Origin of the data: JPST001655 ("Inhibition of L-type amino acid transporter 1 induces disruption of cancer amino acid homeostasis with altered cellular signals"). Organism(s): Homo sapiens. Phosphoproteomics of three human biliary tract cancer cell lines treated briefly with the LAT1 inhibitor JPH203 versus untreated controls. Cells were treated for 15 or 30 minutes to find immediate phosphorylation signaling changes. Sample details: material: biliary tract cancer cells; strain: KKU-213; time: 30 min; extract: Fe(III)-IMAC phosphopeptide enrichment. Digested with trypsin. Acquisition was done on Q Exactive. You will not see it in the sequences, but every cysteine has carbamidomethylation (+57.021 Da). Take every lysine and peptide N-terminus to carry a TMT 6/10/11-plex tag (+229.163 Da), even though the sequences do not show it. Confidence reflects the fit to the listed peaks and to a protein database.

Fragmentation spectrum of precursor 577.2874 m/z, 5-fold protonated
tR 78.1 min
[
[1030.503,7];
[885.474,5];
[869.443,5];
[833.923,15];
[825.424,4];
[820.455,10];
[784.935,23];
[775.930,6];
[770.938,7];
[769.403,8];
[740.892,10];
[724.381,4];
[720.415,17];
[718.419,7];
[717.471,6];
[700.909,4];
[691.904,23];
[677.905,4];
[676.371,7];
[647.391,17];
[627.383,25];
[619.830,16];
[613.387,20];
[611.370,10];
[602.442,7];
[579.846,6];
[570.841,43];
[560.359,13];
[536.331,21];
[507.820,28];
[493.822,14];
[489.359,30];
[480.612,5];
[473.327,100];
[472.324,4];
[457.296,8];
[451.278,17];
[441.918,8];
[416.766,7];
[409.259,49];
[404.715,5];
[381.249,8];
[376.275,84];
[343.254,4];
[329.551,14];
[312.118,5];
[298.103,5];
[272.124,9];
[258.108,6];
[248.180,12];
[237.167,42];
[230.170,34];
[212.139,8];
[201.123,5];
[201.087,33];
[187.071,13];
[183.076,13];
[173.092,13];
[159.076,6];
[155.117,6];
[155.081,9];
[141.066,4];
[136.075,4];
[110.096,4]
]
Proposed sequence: SSKAS(+79.97)LGS(+79.97)LEGEAEAEASSPK (fairly high)
Modifications: phosphorylation on S5 and phosphorylation on S8 | Formula: C107[13C]12H201N26[15N]3O48P2 | Theoretical neutral mass: 2881.3968 Da | Precursor mass error: +1.3 ppm | Intensity explained: 55% | Bond coverage: 6 of 20
Fragment matches:
141.07 → int. AS-H2O
159.08 → int. AS
173.09 → int. EA-CO
183.08 → int. EA-H2O
187.07 → int. EG
201.09 → int. EA
230.17 → cleaved tag
237.17 → y2++
258.11 → int. GEA
272.12 → int. AEA
376.28 → y1
381.25 → b3++
416.77 → b4++
451.28 → b5-H3PO4++
473.33 → y2
507.82 → b6-H3PO4++
536.33 → b7-H3PO4++
560.36 → y3
619.83 → b8-H3PO4++
647.39 → y4
676.37 → b9-H3PO4++
740.89 → b10-H3PO4++
769.40 → b11-H3PO4++
833.92 → b12-H3PO4++
869.44 → b13-H3PO4++